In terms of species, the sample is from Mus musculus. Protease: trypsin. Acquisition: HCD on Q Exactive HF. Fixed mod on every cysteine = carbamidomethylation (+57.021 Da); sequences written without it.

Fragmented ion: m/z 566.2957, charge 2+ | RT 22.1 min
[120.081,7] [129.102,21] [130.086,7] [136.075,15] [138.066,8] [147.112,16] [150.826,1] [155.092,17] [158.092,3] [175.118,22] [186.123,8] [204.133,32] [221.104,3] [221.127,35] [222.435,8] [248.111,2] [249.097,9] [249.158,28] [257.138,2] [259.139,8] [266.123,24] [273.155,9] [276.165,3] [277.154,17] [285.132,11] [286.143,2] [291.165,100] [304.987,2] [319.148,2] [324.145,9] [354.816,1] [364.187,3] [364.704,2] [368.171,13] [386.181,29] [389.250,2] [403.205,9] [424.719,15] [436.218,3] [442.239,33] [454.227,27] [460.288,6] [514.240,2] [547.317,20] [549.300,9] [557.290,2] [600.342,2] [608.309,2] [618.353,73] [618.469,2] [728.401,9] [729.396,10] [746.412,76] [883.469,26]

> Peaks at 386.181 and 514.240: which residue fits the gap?
gap=128.059; residue=glutamine (Q); residue mass=128.059

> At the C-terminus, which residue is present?
R (arginine).

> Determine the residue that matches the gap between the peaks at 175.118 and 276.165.
The peaks are 101.047 apart, matching threonine (T) with residue mass 101.048.

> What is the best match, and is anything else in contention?
1. TFHQASALTR 99%

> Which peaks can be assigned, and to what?
746.412 [y7], 618.353 [y6], 221.127 [a2], 442.239 [y8²⁺], 386.181 [b3], 883.469 [y8], 266.123 [int HQ], 175.118 [y1], 547.317 [y5], 368.171 [b3-H2O], 285.132 [int FH], 728.401 [y7-H2O], 259.139 [y2-NH3], 120.081 [immonium F], 460.288 [y4], 276.165 [y2], 158.092 [y1-NH3], 389.250 [y3], 364.704 [y7-H2O²⁺], 257.138 [int FH-CO], 514.240 [b4], 600.342 [y6-H2O], 557.290 [parent-H2O²⁺]